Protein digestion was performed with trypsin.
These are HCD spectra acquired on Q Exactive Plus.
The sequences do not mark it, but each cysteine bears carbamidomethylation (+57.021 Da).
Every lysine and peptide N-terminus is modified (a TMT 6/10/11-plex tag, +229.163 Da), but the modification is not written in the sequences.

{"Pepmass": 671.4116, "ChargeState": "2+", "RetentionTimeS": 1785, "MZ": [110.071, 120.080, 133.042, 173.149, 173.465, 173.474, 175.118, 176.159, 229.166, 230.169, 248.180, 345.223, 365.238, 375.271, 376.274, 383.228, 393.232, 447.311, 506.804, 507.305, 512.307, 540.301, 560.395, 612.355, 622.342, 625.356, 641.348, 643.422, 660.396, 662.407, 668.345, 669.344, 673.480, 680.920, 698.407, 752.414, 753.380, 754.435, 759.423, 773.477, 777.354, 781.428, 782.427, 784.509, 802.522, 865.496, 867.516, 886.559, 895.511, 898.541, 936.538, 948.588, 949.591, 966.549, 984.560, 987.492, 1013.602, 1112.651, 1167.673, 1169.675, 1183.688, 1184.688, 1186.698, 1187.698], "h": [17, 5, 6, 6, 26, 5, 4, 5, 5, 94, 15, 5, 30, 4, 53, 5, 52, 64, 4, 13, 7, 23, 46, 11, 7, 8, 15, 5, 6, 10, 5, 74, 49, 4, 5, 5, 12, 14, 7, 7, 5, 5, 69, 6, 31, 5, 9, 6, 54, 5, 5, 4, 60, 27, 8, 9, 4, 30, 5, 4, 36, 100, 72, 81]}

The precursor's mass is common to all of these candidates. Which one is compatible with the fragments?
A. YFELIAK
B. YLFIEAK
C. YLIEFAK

Answer: A (YFELIAK). Matches (b and y ions) = 12 for A, 7 for B and 6 for C.

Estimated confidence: very strong, 99%
Fragment matches: y1+ at 376.27, y2+ at 447.31, y3+ at 560.40, y4+ at 673.48, y5+ at 802.52, y6+ at 949.59, b1+ at 393.23, b2+ at 540.30, b3+ at 669.34, b4+ at 782.43, b5+ at 895.51, b6+ at 966.55, y5-H2O+ at 784.51, a1+ at 365.24, a2+ at 512.31, a3+ at 641.35, a4+ at 754.44, a5+ at 867.52, precursor-H2O++ at 662.41, F immonium at 120.08, whole tag at 230.17